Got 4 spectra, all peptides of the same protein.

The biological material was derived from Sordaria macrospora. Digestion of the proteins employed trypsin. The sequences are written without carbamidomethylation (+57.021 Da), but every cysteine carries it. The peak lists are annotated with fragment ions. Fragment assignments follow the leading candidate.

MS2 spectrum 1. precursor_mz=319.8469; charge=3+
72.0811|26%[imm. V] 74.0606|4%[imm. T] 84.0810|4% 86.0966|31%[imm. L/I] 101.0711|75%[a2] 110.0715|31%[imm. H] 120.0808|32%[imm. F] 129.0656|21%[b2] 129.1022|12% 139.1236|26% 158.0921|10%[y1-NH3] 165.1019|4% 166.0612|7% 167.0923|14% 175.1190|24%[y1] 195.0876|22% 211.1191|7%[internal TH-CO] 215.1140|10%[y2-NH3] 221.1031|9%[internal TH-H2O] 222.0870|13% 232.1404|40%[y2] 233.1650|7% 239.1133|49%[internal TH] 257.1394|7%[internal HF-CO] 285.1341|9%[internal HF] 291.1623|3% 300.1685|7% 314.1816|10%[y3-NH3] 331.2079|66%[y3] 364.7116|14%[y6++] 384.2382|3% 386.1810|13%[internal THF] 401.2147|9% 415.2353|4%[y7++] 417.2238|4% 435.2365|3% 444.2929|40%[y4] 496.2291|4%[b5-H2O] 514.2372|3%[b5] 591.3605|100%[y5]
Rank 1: GATHFIVGR
Conf.: 99%

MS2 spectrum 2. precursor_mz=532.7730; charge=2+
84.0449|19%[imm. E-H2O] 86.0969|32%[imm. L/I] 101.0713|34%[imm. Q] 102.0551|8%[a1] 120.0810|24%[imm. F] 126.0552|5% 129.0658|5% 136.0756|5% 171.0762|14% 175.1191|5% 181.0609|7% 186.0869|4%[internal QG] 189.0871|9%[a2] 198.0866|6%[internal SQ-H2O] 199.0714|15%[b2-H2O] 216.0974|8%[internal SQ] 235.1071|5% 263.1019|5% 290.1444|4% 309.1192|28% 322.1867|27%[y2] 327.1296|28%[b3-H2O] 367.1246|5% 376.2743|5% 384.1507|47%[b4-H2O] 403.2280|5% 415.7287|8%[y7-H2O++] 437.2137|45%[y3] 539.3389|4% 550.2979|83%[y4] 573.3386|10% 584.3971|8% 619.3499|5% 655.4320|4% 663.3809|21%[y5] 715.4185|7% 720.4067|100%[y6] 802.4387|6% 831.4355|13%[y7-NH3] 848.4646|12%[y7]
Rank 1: ESQGLLDRF
Conf.: 99%

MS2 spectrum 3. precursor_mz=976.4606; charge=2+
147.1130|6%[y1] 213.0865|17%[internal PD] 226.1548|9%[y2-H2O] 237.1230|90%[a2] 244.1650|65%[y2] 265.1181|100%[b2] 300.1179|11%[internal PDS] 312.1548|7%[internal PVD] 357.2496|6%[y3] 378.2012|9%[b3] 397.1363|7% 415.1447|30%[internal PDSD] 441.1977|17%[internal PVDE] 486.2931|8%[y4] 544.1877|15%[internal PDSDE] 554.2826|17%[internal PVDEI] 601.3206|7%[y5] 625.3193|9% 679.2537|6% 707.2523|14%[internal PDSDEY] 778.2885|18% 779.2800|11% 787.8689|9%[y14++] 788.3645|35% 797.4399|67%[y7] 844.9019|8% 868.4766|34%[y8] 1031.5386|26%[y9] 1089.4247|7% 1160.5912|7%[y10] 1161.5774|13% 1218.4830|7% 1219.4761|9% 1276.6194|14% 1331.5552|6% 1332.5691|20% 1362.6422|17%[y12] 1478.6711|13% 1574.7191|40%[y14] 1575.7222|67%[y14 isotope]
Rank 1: TYLPDSDEYAPVDEIPK
Conf.: 99%

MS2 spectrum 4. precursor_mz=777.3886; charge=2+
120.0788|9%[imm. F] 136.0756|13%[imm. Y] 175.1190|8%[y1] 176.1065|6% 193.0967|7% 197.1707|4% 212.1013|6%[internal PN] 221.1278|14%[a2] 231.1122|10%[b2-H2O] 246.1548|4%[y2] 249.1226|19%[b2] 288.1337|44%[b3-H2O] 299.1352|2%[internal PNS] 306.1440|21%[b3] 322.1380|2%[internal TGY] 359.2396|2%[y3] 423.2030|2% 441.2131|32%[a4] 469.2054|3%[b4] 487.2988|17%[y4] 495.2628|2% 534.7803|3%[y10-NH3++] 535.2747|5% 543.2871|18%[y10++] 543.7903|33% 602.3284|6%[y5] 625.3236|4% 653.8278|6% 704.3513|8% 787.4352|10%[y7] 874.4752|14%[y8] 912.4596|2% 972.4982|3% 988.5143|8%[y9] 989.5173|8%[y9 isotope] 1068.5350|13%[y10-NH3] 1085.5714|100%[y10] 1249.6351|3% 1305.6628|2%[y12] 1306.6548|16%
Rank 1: FTGYPNSGKDQIAR
Conf.: 99%

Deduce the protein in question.
Sulfate adenylyltransferase (MET3, A0A8S8ZFK8).

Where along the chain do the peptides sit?
GATHFIVGR (284-292), TYLPDSDEYAPVDEIPK (334-350), FTGYPNSGKDQIAR (401-414), ESQGLLDRF (565-573).

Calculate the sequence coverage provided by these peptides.
9% of the protein: 49 of 573 residues.